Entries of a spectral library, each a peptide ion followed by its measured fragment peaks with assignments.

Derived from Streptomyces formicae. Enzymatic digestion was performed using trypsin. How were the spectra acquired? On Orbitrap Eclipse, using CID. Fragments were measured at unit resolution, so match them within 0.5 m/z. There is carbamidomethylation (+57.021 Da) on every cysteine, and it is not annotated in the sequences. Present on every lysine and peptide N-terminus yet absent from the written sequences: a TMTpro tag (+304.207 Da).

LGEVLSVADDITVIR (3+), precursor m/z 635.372
288.19=193 (y2)
352.17=41
387.23=280 (y3)
388.23=56 (y3 isotope)
408.77=113 (b5²⁺)
443.29=251
443.81=67
451.28=72
452.23=125 (y8²⁺ or b6²⁺)
452.87=23
469.21=44
469.78=152
488.28=277 (y4)
489.25=45 (y4 isotope)
492.30=57
492.93=999 (b7-H2O²⁺)
501.24=26 (y9²⁺)
501.79=188
502.31=47
522.30=33
526.27=38
530.57=24
537.33=404 (b8²⁺)
537.86=101
544.80=62 (y10²⁺)
561.79=44
601.36=121 (y5)
604.28=214 (b3)
604.73=96
607.36=30
613.44=184
617.33=109
618.29=25
626.25=69
626.73=40
652.36=59 (b10²⁺)
703.42=162 (b4)
704.39=29 (b4 isotope)
708.91=217 (b11²⁺)
709.36=117
716.35=79 (y6)
750.38=60 (b12-H2O²⁺)
751.04=23
759.40=355 (b12²⁺)
759.92=229
799.87=379
800.39=416 (b13-H2O²⁺)
808.96=104 (b13²⁺)
809.45=40
816.55=109 (b5)
817.61=29 (b5 isotope)
831.50=370 (y7)
832.45=107 (y7 isotope)
865.45=267 (b14²⁺)
866.01=203
885.54=204 (b6-H2O)
886.50=54 (b6-H2O isotope)
902.47=620 (y8)
903.49=273
938.42=26
1001.60=59 (y9)
1002.60=48 (b7)
1088.55=66 (y10)
1303.64=29 (b10)
Assignment confidence: very high, 99%

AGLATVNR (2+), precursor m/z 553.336
175.05=57 (y1)
186.17=39
230.10=79
255.05=36
272.04=120
305.18=43
330.69=35
333.17=105
334.18=165
348.23=152 (a1)
349.22=165
350.70=59
354.17=39
366.17=32
371.09=41 (y3-NH3)
376.23=271 (b1)
388.25=41 (y3)
391.18=37
400.17=51
401.68=92
433.27=49 (b2)
451.27=41
470.69=63
472.17=33 (y4-NH3)
489.22=51 (y4)
518.38=150 (a3)
522.32=53
526.83=55
531.22=178
532.36=71
535.31=112
536.31=82
538.30=39
544.32=468
544.80=593 (prec-H2O²⁺)
545.34=42
546.31=147 (b3)
560.31=105 (y5)
617.42=202 (b4)
673.22=33
700.41=89 (b5-H2O)
705.42=155
718.45=213 (b5)
730.44=349 (y7)
799.52=99 (b6-H2O)
801.52=74
817.46=196 (b6)
873.43=33
874.41=41
876.50=203
931.54=330 (b7)
932.62=39 (b7 isotope)
933.57=37
944.54=220
945.56=715
946.55=186
947.53=344
948.53=999
949.53=818
950.51=701
951.49=377
974.49=35
976.53=52
977.55=57
Assignment confidence: very high, 99%

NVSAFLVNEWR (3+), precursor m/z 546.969
175.09=77 (y1)
294.14=52
303.16=54
329.75=92
330.21=49
361.14=306 (y2)
362.18=75 (y2 isotope)
390.33=74
408.69=70
409.20=76 (y6²⁺)
412.18=440
412.71=456 (b5²⁺)
418.31=411
426.22=111
434.28=288
446.22=152
453.29=115
468.74=944 (b6²⁺)
469.32=999
473.75=438
476.34=110
481.70=631
482.20=133 (y7²⁺)
482.66=159
486.76=66
490.22=148 (y3)
497.25=69
497.80=389
504.34=134
510.55=53
518.31=932 (b2 or b7²⁺)
518.84=706
519.33=637
529.30=201
530.21=71
533.16=167
538.35=334
582.87=66
587.30=130 (b3-H2O or y4-NH3)
588.17=74
604.29=577 (y4)
605.29=365
639.83=188
640.34=400 (b9²⁺)
640.85=85
676.41=307 (b4)
677.38=178 (b4 isotope)
686.33=137 (y5-NH3)
687.38=71 (y5-NH3 isotope)
703.37=671 (y5)
704.39=515
732.82=83
733.38=206 (b10²⁺)
733.85=73
783.46=82
816.43=194 (y6)
817.49=117 (y6 isotope)
823.46=375 (b5)
824.49=207 (b5 isotope)
936.49=54 (b6)
937.60=72
994.55=94
1035.49=54 (b7)
1036.71=51
Assignment confidence: very high, 99%